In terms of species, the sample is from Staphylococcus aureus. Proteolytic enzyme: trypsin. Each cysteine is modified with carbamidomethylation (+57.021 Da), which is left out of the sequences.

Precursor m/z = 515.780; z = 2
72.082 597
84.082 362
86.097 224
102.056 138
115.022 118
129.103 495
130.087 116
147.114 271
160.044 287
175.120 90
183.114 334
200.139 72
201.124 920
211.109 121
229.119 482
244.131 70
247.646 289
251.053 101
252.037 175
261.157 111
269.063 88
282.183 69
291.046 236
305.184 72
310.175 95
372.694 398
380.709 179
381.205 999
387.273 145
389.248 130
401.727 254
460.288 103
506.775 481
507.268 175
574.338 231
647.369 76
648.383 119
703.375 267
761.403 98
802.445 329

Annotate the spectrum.
ion	m/z
y1 +K	147.114
y2 +N	261.157
y3 +K	389.248
y4 +A	460.288
y5 +N	574.338
y6 +E	703.375
y7 +V	802.445
y7^2+	401.727
b2 +EV	229.119
y1-18	129.103
y1-17	130.087
y2-17	244.131
b2-18	211.109
b3-18	310.175
a1	102.056
a2	201.124
precursor-18^2+	506.775
precursor-17^2+	507.268
internal-AK	200.139
imm(V)	72.082
imm(K-17)	84.082

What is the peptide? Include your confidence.
EVVENAKNK 99%

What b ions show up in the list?
b2.

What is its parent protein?
UPF0337 protein SAV1625 (SAV1625, Q99TM4), residues 42 to 50.

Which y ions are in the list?
y1, y2, y3, y4, y5, y6 and y7.